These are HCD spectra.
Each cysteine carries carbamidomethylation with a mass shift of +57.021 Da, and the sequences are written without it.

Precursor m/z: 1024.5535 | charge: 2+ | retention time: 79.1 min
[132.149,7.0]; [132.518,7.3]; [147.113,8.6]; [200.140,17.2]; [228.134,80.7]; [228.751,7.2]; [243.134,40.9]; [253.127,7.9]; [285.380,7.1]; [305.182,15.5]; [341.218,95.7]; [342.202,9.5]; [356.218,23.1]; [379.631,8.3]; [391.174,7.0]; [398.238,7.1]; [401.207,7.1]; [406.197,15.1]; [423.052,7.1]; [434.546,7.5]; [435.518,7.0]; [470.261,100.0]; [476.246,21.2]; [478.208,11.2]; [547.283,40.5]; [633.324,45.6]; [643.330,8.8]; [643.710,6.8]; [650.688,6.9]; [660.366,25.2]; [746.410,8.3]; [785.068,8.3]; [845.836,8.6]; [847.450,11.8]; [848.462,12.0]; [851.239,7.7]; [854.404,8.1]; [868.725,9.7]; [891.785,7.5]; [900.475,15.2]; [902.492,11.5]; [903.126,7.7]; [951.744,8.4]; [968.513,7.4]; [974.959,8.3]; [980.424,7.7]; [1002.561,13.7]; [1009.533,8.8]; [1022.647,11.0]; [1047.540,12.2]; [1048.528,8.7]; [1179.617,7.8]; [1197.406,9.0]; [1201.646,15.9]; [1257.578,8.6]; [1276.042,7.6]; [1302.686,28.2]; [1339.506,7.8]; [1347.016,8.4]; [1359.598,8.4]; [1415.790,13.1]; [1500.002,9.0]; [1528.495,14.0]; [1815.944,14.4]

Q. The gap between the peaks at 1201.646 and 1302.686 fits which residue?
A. The residue mass of threonine (T) is 101.048, which matches the gap of 101.040.

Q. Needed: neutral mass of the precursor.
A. 2047.092 Da, found by subtracting 1.00728 from the m/z and multiplying the difference by 2.

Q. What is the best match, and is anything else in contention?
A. (carb)-AILEYLTAEVLELAGNASK [0.99]

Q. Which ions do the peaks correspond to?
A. [(147.11, "y(1)"), (200.14, "a(2)"), (228.13, "b(2)"), (243.13, "LE internal"), (305.18, "y(3)"), (341.22, "b(3)"), (342.20, "EVL internal"), (356.22, "ILE internal"), (406.20, "LEY internal"), (470.26, "b(4)"), (476.25, "y(5)"), (547.28, "y(6)"), (633.32, "b(5)"), (660.37, "y(7)"), (746.41, "b(6)"), (847.45, "b(7)"), (900.48, "b(8)-H2O"), (902.49, "y(9)"), (1047.54, "b(9)"), (1201.65, "y(12)"), (1302.69, "y(13)"), (1415.79, "y(14)")]

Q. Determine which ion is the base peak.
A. The peak at m/z 470.261 comes from b(4), that is, the first 4 residues (AILE), charge 1+.

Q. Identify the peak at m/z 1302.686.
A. The ion y(13) gives the peak at m/z 1302.686; it corresponds to the last 13 residues (TAEVLELAGNASK), charge 1+.

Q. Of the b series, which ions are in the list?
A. b2, b3, b4, b5, b6, b7 and b9.

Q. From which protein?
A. Histone H2A.Z (H2AZ1, P0C0S5), residues 57 to 75 (not unique: other genes encoding it, 1).